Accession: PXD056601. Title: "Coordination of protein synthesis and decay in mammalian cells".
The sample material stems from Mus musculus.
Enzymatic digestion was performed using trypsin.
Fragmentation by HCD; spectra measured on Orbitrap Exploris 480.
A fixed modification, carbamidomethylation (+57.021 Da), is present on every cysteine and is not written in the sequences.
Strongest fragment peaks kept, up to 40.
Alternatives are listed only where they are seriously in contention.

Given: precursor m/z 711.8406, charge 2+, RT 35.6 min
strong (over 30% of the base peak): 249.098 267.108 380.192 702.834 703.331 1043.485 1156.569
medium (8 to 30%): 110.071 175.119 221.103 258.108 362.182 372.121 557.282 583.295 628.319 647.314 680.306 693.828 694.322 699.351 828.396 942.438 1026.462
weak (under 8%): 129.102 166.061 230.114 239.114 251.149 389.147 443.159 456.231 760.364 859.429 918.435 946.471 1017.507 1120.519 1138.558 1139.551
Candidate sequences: {"EHLTNEAATGSHR": 0.99}
Modifications: none; Molecular formula: C57H91N21O22; Monoisotopic mass: 1421.6648 Da; Precursor error: +1.3 ppm; Intensity explained: 79%; Bond coverage: 10 of 12; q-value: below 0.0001; Source protein: Uveal autoantigen with coiled-coil domains and ankyrin repeats (Uaca, Q8CGB3); Position in protein: 530-542
Labelled peaks:
110.071	Imm-H
175.119	y1
230.114	ATG internal
239.114	a2
249.098	b2-H2O
251.149	HL internal
267.108	b2
362.182	b3-H2O
380.192	b3
456.231	y4
557.282	y5
628.319	y6
647.314	y12²⁺
699.351	y7
702.834	p-H2O²⁺
703.331	p-NH3²⁺
828.396	y8
942.438	y9
1026.462	y10-NH3
1043.485	y10
1138.558	y11-H2O
1139.551	y11-NH3
1156.569	y11